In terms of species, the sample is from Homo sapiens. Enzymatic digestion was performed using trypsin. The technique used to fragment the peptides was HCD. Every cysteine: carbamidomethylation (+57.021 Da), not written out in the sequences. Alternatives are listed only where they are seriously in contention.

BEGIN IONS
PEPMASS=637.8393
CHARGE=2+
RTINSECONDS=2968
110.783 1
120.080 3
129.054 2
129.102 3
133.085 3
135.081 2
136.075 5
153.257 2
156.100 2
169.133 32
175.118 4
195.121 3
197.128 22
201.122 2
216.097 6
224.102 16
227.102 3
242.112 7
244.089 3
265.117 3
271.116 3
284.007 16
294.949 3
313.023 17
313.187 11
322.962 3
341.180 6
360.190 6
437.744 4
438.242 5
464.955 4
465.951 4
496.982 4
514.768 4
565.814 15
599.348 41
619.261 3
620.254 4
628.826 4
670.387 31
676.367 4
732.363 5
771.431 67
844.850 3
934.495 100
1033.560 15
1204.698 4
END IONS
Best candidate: GSPVYTAPEVVR (confidence 99%)
Chemical formula: C57H91N15O18 | Error: -2.0 ppm | Share of listed intensity explained: 76%
Fragment matches:
136.075  immonium Y
169.133  PV-CO internal
175.118  y1
197.128  PV internal
224.102  b3-H2O
227.102  PE internal
242.112  b3
265.117  YT internal
313.187  a4
341.180  b4
360.190  PVY internal
565.814  y10 2+
599.348  y5
628.826  p-H2O 2+
670.387  y6
771.431  y7
934.495  y8
1033.560  y9